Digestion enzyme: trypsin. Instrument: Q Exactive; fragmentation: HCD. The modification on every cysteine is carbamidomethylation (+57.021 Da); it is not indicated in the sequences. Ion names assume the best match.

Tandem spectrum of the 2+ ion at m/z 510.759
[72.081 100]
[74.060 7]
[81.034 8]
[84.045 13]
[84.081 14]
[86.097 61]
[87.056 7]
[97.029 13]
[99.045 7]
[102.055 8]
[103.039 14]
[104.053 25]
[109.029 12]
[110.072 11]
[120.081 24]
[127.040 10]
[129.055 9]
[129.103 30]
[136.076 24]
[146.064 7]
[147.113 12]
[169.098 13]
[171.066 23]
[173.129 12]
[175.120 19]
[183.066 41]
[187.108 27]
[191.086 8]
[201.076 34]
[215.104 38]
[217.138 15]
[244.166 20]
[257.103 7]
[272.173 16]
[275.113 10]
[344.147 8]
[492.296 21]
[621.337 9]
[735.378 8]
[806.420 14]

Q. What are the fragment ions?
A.
ion	m/z
y1 +R	175.120
y4 +GFL	492.296
y5 +E	621.337
y6 +N	735.378
y7 +A	806.420
b2 +VD	215.104
a2	187.108
V immonium	72.081
E-H2O immonium	84.045
L/I immonium	86.097
N immonium	87.056
E immonium	102.055
F immonium	120.081

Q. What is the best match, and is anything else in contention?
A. VDANEGFLR
Reliability: 99%

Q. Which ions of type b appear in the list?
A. b2.